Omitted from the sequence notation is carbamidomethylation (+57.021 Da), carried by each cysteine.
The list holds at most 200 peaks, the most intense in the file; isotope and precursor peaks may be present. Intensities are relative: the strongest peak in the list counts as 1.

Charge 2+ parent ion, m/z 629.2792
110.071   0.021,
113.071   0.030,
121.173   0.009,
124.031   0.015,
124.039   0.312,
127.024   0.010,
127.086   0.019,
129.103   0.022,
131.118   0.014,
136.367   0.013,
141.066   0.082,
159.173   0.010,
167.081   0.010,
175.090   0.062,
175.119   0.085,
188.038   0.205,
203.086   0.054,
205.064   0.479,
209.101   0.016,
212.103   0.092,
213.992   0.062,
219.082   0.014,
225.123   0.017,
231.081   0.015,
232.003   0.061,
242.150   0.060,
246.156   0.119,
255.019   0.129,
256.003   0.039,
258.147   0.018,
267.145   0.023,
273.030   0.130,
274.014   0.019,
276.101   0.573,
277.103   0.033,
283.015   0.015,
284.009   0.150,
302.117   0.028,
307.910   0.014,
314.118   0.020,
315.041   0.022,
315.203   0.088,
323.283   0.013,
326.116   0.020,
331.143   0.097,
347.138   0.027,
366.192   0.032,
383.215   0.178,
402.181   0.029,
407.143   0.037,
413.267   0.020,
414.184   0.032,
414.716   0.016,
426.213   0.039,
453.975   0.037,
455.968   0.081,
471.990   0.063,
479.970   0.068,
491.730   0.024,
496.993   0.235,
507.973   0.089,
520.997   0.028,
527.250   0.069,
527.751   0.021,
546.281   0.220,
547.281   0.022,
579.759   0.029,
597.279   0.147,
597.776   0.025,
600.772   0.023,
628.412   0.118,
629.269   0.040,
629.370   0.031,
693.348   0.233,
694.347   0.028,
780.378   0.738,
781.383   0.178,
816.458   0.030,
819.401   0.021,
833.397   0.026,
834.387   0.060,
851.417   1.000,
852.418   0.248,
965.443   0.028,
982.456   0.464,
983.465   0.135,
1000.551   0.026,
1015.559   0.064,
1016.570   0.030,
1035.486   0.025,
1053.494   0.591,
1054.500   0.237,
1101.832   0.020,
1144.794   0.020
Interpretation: GM[+15.9949]AMASFYHAR (firm)
Modifications: oxidation on M2
Calculated monoisotopic mass: 1256.5430 Da
Mass error: +0.6 ppm
Intensity explained: 69%
Cleavages seen: 10 of 10
Protein: LRP2-binding protein (LRP2BP, Q9P2M1)
Residues: 295-305
Taxon: Homo sapiens
Residues whose order the peaks leave open: none
Fragment assignments: 110.071 [Imm-H] | 141.066 [b2-CH4SO] | 175.090 [AM-CO internal] | 175.119 [y1] | 203.086 [AM internal] | 205.064 [b2] | 209.101 [HA internal] | 212.103 [b3-CH4SO] | 219.082 [M[+15.9949]A internal] | 246.156 [y2] | 276.101 [b3] | 277.103 [b3 M+1] | 366.192 [y3-NH3] | 383.215 [y3] | 407.143 [b4] | 414.184 [b5-CH4SO] | 426.213 [y7^2+] | 491.730 [y8^2+] | 527.250 [y9^2+] | 527.751 [y9^2+ M+1] | 546.281 [y4] | 547.281 [y4 M+1] | 597.279 [prec-CH4SO^2+] | 597.776 [prec-CH4SO^2+ M+1] | 600.772 [y10^2+] | 693.348 [y5] | 694.347 [y5 M+1] | 780.378 [y6] | 781.383 [y6 M+1] | 834.387 [y7-NH3] | 851.417 [y7] | 852.418 [y7 M+1] | 982.456 [y8] | 983.465 [y8 M+1] | 1035.486 [y9-H2O] | 1053.494 [y9] | 1054.500 [y9 M+1]

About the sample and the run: Derived from Homo sapiens. The sample was digested using trypsin. Fragmentation type: HCD.